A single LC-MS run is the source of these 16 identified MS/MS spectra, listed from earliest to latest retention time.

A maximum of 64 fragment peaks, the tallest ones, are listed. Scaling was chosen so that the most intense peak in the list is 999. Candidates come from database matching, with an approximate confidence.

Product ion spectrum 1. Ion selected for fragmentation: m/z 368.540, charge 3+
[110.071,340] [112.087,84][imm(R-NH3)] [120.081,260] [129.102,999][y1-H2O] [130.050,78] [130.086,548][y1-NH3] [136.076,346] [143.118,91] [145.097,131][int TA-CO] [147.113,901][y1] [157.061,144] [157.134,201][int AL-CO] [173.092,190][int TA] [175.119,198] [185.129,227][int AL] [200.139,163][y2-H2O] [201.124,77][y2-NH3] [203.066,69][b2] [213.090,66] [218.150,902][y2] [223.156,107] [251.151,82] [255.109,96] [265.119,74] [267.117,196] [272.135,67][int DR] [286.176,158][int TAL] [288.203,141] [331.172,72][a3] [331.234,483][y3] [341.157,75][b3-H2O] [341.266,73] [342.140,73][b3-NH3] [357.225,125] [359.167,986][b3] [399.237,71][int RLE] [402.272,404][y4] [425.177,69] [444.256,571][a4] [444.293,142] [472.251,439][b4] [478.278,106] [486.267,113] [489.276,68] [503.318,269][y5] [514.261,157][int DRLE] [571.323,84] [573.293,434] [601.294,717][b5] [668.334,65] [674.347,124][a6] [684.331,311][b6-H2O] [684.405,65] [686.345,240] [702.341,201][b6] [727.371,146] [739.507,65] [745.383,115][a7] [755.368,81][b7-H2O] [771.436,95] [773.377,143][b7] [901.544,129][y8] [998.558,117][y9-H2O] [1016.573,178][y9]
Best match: SDRLETALAK
Confidence: 0.99
Mods: none

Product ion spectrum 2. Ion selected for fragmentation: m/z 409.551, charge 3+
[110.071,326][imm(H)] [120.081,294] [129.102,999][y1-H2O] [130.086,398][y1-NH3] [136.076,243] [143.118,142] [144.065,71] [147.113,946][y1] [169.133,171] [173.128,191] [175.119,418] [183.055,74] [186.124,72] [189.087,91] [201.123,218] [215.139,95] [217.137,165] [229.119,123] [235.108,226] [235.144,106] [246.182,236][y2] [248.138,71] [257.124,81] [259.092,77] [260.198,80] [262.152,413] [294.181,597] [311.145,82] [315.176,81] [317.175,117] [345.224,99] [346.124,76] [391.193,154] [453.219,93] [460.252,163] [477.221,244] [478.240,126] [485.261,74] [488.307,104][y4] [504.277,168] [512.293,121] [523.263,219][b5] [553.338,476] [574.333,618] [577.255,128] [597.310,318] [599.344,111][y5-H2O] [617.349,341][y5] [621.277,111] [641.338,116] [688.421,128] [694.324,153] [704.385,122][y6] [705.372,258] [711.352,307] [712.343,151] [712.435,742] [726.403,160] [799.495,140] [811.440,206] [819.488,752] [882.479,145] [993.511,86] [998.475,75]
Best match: THGNLSEEIVK
Confidence: 0.99
Mods: none

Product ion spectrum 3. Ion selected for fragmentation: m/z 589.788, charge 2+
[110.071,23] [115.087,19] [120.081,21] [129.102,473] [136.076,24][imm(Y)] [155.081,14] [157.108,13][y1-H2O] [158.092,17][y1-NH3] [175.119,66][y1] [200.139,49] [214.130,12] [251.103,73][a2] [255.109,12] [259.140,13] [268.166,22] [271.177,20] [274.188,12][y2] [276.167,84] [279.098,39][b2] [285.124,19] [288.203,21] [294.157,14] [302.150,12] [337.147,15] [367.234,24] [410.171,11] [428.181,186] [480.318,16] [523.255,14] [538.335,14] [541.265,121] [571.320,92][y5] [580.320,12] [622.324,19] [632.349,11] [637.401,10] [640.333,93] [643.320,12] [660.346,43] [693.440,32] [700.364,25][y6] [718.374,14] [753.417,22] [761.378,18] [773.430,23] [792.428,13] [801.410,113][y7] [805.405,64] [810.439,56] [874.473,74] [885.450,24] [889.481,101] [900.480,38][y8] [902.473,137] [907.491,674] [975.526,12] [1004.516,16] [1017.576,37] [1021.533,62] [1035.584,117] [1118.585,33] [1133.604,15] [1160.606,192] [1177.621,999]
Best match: DYVTEPAEVR
Confidence: 0.90
Mods: none
Likely co-fragmented peptide: RFINELETR (2+), giving y2 = 276.167; b5 = 660.346; y6 = 761.378; b6 = 773.430; b7 = 902.473; y8 = 1021.533

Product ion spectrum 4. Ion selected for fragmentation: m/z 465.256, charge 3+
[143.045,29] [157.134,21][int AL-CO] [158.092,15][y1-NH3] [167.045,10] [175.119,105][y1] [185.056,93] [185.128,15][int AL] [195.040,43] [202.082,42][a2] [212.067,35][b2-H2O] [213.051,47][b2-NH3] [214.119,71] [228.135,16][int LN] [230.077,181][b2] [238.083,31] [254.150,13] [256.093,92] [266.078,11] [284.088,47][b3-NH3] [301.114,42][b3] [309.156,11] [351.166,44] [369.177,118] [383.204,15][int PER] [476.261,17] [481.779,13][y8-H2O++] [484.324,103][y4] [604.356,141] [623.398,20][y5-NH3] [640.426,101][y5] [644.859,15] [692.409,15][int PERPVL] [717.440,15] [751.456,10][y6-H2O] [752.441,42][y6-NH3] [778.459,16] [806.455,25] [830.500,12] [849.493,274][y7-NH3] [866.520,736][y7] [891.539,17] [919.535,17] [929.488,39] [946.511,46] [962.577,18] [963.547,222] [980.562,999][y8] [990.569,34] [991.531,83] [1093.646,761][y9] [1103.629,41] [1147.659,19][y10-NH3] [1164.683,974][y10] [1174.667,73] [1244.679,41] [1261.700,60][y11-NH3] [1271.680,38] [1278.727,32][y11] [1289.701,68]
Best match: DNALNPERPVLR
Confidence: 0.99
Mods: none

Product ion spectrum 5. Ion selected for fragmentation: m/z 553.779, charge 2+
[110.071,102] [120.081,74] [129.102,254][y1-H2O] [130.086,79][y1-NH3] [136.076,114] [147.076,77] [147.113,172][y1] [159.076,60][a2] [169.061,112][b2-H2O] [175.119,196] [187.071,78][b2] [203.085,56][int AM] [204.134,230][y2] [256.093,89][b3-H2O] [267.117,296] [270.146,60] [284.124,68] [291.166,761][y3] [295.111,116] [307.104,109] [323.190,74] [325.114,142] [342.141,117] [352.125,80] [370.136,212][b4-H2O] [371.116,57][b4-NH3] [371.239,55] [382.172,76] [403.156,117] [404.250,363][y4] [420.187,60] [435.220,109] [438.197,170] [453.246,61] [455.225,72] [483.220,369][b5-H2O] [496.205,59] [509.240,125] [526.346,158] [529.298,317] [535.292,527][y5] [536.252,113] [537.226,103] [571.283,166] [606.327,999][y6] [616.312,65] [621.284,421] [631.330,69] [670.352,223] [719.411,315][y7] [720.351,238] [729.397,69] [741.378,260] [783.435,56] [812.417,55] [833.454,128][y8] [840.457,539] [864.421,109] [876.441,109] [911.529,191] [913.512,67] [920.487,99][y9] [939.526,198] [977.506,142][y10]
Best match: EGSNLAMISGK
Confidence: 0.99
Mods: none

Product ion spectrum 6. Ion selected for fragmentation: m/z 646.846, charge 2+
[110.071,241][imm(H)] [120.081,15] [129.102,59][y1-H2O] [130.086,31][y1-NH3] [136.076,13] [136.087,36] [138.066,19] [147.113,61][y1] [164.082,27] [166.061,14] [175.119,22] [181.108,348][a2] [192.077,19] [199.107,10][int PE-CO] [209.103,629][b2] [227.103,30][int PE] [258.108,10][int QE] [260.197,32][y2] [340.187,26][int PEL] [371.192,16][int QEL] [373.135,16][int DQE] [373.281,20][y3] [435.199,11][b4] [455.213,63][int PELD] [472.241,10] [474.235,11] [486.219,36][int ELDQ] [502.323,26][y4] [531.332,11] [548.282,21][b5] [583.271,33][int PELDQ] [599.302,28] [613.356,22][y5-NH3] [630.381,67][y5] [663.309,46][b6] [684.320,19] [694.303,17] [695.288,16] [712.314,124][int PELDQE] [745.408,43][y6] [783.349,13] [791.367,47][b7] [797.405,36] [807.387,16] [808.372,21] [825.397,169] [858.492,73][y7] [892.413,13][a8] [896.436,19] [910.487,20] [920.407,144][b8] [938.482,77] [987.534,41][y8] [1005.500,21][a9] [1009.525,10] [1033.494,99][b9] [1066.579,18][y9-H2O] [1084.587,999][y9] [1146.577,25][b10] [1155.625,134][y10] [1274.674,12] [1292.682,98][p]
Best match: HAPELDQELIK
Confidence: 0.99
Mods: none

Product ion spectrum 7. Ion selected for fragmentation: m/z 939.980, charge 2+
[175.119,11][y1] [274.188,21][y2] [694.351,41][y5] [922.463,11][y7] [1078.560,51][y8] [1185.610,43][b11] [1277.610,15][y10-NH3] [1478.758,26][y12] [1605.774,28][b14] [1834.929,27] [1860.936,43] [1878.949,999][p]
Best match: LTGEAITDRLDYQEVR
Confidence: 0.90
Mods: none

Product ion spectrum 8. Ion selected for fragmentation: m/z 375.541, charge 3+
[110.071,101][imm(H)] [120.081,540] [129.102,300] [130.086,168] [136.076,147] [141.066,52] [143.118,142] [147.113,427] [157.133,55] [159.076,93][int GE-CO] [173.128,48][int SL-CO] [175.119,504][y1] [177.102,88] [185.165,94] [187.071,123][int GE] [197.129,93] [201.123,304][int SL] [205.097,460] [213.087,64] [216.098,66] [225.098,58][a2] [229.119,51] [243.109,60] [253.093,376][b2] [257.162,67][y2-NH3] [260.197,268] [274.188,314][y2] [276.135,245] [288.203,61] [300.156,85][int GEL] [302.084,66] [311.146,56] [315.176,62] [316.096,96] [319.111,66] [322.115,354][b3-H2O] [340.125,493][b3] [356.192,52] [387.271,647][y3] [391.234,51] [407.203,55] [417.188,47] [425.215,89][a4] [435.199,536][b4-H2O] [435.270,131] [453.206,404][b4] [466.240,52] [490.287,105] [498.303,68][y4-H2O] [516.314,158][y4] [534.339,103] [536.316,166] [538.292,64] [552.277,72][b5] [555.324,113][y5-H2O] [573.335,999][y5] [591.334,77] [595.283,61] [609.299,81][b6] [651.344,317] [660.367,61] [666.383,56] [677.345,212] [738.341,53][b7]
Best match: DHSLVGELVR
Confidence: 0.99
Mods: none

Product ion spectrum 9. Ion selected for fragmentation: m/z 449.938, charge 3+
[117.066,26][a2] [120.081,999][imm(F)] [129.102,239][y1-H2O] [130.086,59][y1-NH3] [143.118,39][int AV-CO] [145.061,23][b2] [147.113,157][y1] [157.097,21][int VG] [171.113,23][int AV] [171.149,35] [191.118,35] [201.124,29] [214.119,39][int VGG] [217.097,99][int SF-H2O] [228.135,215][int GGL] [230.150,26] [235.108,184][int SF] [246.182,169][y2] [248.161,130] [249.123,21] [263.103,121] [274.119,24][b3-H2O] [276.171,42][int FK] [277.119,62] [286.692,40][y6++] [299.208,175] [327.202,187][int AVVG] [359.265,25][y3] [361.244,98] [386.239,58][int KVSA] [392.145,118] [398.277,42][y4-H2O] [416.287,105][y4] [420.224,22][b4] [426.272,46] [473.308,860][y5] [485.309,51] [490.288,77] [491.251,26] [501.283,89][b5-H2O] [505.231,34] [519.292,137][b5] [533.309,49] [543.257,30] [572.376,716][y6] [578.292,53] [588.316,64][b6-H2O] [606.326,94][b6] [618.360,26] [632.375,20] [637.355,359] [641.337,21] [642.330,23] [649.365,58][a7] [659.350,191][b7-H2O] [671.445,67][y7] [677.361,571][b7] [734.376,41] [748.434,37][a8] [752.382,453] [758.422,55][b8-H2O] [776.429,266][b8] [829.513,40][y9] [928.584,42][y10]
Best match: GSFKVSAVVGGLVK
Confidence: 0.99
Mods: none
Likely co-fragmented peptide: FDFELTK (2+), giving y2 = 248.161; b2 = 263.103; y3 = 361.244; y4 = 490.288; y5 = 637.355; y6 = 752.382

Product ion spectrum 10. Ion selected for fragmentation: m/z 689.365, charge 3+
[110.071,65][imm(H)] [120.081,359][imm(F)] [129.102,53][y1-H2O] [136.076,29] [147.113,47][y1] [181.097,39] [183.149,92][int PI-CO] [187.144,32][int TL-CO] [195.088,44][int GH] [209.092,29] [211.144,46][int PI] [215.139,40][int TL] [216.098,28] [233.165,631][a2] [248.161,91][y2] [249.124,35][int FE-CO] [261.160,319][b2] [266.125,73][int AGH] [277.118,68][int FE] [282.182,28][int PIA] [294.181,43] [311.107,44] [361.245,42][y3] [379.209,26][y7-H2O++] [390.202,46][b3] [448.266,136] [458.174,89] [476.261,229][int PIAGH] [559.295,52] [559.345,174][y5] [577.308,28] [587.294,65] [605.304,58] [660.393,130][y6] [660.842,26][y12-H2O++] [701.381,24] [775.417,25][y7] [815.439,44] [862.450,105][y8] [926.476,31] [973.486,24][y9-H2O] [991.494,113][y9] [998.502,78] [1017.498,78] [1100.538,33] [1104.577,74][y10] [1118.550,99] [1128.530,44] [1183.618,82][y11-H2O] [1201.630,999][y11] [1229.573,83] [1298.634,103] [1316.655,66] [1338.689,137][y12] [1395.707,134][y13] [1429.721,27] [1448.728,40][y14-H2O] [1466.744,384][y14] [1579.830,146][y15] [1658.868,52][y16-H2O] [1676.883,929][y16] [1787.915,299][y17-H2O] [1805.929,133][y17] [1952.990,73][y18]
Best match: LFEPIAGHPLESDTPTLTK
Confidence: 0.99
Mods: none

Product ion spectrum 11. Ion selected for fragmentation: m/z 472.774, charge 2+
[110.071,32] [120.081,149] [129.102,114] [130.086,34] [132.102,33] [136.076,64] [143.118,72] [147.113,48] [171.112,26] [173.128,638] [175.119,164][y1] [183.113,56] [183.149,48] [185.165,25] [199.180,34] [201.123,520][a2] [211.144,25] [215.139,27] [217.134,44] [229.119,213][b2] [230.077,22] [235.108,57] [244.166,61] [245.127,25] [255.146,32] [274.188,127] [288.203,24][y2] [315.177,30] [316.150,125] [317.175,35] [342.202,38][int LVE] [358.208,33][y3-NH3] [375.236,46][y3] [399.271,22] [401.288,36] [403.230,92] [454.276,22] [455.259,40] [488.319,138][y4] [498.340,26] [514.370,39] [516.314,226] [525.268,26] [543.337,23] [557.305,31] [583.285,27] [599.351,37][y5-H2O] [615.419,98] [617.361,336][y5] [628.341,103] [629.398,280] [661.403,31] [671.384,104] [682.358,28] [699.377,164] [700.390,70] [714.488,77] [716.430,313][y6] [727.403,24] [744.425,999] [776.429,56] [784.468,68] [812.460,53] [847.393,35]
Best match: DLVEISLR
Confidence: 0.99
Mods: none

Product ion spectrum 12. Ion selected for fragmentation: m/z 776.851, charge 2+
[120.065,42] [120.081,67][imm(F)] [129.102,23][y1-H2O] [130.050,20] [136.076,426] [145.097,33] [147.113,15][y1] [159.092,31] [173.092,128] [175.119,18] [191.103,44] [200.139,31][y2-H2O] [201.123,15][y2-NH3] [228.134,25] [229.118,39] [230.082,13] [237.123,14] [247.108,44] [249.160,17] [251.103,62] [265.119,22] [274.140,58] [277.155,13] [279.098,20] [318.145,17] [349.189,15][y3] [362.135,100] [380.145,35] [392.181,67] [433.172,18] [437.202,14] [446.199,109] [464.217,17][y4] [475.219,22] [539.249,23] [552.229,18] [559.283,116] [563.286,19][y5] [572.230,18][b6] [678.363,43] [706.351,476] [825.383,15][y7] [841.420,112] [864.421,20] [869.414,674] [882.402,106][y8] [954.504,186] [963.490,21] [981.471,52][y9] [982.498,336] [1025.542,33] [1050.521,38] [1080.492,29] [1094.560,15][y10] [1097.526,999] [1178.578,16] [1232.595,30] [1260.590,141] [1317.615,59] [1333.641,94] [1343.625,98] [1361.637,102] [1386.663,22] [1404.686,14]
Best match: DDGGNLVGFDVDMAK
Confidence: 0.90
Mods: none

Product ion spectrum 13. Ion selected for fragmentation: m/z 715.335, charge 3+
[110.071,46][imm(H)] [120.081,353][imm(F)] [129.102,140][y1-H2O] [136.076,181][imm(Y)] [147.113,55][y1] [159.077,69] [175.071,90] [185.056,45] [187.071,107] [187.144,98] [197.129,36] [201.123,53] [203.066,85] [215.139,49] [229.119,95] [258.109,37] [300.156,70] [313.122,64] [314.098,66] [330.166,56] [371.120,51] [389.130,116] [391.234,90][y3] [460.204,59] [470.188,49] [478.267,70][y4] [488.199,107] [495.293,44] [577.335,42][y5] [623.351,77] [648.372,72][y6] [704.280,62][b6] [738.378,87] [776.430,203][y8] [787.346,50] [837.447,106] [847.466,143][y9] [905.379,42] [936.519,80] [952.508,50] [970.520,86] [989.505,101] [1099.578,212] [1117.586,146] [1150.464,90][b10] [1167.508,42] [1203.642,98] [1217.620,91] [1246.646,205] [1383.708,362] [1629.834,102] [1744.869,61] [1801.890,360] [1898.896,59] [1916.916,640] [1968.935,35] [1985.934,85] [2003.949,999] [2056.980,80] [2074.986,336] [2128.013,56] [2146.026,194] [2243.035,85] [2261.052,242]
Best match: GMSYHQPSDFFAGAAVSPFK
Confidence: 0.90
Mods: none

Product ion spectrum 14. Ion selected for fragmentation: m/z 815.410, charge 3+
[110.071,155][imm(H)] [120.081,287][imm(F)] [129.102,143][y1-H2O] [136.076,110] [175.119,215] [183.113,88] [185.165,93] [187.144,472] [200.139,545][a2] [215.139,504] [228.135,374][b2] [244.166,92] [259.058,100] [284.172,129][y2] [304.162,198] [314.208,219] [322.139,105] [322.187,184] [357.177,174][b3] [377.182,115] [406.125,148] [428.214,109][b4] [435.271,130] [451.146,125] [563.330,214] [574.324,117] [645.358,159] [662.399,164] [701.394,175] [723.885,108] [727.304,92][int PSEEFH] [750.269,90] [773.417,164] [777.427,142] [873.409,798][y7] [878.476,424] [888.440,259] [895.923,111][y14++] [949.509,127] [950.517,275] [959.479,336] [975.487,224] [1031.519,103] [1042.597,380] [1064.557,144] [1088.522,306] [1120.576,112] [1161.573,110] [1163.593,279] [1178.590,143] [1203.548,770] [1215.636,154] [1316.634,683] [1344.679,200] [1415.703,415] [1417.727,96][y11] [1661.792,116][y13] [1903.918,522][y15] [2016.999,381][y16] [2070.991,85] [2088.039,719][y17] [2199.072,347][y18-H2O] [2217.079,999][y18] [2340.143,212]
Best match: NLEALLEEDRQFIPSEEFHK
Confidence: 0.90
Mods: none

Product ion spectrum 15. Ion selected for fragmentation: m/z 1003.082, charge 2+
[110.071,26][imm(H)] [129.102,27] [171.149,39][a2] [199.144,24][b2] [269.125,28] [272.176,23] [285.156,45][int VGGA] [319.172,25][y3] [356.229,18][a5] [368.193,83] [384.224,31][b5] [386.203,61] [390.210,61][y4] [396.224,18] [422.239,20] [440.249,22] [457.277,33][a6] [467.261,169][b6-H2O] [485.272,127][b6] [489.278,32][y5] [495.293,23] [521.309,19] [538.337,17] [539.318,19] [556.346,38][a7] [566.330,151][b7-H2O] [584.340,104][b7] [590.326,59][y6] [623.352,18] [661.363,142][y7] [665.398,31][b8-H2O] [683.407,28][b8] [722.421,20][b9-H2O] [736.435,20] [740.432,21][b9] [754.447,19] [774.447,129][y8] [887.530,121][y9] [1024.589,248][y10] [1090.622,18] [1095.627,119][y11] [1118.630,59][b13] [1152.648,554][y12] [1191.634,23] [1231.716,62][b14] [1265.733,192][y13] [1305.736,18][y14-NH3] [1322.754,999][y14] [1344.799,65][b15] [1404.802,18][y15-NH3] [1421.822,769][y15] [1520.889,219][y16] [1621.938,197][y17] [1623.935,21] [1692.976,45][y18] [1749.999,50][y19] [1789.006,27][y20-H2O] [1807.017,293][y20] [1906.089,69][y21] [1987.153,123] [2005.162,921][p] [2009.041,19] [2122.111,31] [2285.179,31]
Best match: VVGGATVVGLGAHLIATVASGR
Confidence: 0.99
Mods: none

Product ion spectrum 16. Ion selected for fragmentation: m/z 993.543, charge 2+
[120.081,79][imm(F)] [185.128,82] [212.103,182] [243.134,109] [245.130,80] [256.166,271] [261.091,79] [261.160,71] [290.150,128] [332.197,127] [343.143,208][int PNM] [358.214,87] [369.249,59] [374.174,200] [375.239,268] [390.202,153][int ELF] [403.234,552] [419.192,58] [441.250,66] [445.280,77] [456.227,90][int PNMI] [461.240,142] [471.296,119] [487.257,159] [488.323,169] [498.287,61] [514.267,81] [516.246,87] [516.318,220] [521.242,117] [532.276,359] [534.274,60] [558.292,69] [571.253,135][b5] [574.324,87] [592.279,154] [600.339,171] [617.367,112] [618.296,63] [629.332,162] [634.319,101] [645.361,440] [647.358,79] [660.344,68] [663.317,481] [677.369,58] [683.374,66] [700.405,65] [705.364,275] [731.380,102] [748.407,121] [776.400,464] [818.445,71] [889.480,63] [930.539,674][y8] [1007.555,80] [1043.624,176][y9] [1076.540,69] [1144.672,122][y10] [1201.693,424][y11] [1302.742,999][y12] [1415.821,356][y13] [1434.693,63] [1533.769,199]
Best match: IDPNMITGTLPGELFIVR
Confidence: 0.90
Mods: none

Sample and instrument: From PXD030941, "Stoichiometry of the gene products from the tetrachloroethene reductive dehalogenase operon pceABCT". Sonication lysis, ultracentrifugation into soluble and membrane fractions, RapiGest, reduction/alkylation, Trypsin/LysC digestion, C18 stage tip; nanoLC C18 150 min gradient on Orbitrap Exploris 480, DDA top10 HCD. Peptides were generated by digestion with trypsin. Instrument: Orbitrap Exploris 480.